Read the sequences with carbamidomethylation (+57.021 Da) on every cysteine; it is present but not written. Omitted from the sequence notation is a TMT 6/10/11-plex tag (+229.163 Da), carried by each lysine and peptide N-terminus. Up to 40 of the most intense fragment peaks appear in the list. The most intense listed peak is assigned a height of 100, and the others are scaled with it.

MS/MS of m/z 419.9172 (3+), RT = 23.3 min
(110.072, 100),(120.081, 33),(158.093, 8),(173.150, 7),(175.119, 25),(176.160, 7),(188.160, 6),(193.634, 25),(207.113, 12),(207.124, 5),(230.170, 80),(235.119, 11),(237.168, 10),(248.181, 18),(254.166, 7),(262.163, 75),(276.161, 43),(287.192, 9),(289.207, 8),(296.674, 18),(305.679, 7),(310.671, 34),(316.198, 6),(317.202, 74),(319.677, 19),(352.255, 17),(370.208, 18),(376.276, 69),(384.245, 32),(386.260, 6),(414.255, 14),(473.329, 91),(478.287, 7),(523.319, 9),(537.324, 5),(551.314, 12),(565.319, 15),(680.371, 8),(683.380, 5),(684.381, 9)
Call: SPHSFPK (prob. 0.99)
Modified residues: only the fixed ones | Error: +1.2 ppm | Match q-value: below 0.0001 | Protein: Polypeptide N-acetylgalactosaminyltransferase 3 (GALNT3, Q14435) | Observed mass: 1256.730 Da
Assignments: 110.072 [Imm-H], 120.081 [Imm-F], 207.124 [PH-CO internal], 230.170 [cleaved tag], 235.119 [PH internal], 237.168 [y2++], 276.161 [b3++], 289.207 [a1], 310.671 [b4-H2O++], 317.202 [b1], 319.677 [b4++], 376.276 [y1], 386.260 [a2], 414.255 [b2], 473.329 [y2], 523.319 [a3], 551.314 [b3]

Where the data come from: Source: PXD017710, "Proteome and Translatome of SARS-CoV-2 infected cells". Taxonomy: Homo sapiens. The sample: run type: fraction series; material: cells; fraction: 6. Digested with trypsin. MS2 spectra: HCD, acquired on Q Exactive HF.